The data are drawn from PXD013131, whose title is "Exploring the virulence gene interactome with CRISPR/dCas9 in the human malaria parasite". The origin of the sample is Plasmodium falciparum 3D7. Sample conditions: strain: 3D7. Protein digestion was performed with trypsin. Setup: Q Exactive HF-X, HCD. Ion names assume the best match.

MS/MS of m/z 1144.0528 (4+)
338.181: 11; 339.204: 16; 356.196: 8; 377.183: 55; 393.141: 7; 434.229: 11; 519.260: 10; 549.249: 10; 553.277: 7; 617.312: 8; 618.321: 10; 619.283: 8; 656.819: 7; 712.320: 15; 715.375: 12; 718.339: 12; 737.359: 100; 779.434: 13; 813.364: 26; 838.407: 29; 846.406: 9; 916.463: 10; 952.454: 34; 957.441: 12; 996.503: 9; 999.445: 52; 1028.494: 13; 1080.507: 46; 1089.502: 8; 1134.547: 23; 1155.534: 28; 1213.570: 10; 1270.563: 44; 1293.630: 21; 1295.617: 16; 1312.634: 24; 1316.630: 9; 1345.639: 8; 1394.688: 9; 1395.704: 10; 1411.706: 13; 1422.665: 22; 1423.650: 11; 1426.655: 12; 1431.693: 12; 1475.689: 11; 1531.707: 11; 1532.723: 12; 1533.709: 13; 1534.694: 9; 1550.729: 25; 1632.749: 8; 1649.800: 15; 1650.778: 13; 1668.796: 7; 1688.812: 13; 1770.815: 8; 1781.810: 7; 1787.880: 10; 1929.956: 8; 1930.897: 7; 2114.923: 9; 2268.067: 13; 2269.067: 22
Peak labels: 338.181 (y2 +YR), 553.277 (y4 +SQ), 737.359 (y6 +PS), 838.407 (y7 +T), 952.454 (y8 +N), 1080.507 (y9 +Q), 1293.630 (y11 +NV), 1422.665 (y12 +E), 1550.729 (y13 +Q), 1649.800 (y14 +V), 2268.067 (y20), 1134.547 (y20²⁺), 377.183 (b3 +NYV), 715.375 (b6 +PQI), 1475.689 (b13), 1688.812 (b15 +NV), 1787.880 (b16 +V), 1532.723 (y13-H2O), 1533.709 (y13-NH3), 1632.749 (y14-NH3), 339.204 (internal PQI), 356.196 (internal VQQ), 519.260 (internal VQQY), 2269.067 (y20 M+1)
Candidate: NYVPQIAQNTMTNNVVQQYVPSTTTMVQENVQNTPSSQYR
Probability correct: 90%
PTMs: none
Elemental formula: C194H306N56O68S2
Mass error: +3.7 ppm
Share of listed intensity explained: 50%
Backbone bonds with an ion: 16 of 39
Protein match: Pv-fam-g protein (PF3D7_1455300, Q8IKS5)
Protein's organism: Plasmodium falciparum
Precursor neutral mass: 4572.182 Da
Stretches of unproven order: N1-V3, P4-I6, A7-N13, N14-V15, Q17-V20, P21-M26, N30-V31, P35-S36, S37-Q38, Y39-R40